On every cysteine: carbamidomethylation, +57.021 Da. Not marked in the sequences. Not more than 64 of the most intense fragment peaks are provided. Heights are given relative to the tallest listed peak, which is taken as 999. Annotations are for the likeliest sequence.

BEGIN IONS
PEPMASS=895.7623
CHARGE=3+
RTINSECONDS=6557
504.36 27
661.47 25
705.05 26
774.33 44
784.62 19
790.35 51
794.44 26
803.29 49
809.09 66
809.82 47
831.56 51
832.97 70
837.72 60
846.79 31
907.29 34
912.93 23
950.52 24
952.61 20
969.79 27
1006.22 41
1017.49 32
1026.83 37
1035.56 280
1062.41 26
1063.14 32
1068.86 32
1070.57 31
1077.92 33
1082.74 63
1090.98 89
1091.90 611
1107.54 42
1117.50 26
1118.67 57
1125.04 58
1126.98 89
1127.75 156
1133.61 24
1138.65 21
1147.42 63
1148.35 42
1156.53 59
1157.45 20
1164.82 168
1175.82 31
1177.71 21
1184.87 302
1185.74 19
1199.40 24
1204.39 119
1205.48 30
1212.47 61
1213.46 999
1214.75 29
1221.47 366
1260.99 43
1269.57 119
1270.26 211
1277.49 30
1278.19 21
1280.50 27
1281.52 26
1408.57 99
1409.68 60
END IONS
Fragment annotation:
504.36 y5
1164.82 y20++
1221.47 y21++
1117.50 b9
1280.50 b10
1408.57 b11
705.05 b11++
832.97 b13++
1091.90 b18++
1126.98 b19++
1184.87 b20++
1213.46 b21++
1269.57 b22++
1204.39 b21-H2O++
1281.52 b10 isotope
1409.68 b11 isotope
Rank 1: MLIDDDEERYQKQFSGLIADGIE
Estimated probability: 99%
Mods: none | Elemental formula: C116H181N29O42S | Explained intensity: 57% | Bonds covered: 11 of 22 | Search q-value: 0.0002 | Observed mass: 2684.265 Da | Stretches of unproven order: M1-L2, D4-R9, K12-Q13, F14-I18

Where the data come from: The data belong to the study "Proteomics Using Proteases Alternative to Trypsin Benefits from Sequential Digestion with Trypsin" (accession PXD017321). The sample was obtained from Schizosaccharomyces pombe OY26. Conditions of this sample: strain: oy26; material: whole cell lysate; extract: in-gel digest with GluC. The protease here was Glu-C. Fragmentation: CID; instrument: LTQ Orbitrap Elite. Fragments were measured at unit resolution, so match them within 0.5 m/z.